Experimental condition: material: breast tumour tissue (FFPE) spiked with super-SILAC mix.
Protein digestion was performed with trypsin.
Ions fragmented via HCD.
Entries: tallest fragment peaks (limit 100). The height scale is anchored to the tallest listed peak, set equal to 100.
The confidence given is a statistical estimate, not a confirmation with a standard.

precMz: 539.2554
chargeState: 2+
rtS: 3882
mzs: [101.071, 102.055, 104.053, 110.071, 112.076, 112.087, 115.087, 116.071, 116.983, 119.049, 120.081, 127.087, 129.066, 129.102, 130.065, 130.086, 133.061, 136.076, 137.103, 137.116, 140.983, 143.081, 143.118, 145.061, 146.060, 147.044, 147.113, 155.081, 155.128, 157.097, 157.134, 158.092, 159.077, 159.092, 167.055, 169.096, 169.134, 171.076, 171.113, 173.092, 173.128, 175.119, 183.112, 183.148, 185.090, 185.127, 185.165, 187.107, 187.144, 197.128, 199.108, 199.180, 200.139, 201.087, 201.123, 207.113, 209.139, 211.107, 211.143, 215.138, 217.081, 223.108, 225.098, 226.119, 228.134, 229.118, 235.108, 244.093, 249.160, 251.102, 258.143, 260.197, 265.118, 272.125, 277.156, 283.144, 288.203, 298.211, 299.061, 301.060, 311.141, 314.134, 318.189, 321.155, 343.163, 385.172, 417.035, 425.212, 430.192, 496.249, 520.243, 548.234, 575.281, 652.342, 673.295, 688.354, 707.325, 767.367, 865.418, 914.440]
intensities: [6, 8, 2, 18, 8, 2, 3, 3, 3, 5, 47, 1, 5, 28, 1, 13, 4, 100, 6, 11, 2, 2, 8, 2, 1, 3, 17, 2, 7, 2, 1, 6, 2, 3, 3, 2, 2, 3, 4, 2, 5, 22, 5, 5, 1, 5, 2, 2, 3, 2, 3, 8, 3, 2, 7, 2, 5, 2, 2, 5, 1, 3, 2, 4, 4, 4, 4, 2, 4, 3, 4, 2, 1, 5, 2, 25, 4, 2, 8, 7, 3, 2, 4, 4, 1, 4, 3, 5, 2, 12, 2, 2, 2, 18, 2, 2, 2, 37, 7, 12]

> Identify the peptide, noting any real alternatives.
{"YFDRASYR": "90%"}

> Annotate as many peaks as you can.
112.09  R-NH3 immonium
120.08  F immonium
136.08  Y immonium
158.09  y1-NH3
159.08  int(AS)
175.12  y1
223.11  int(SY-CO)
251.10  int(SY)
283.14  a2
311.14  b2
321.16  y2-NH3
425.21  y3
496.25  y4
652.34  y5
767.37  y6
914.44  y7

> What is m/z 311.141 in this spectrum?
You are looking at b2 at m/z 311.141, which corresponds to the first 2 residues (YF), charge 1+.

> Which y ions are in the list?
y1, y3, y4, y5, y6 and y7.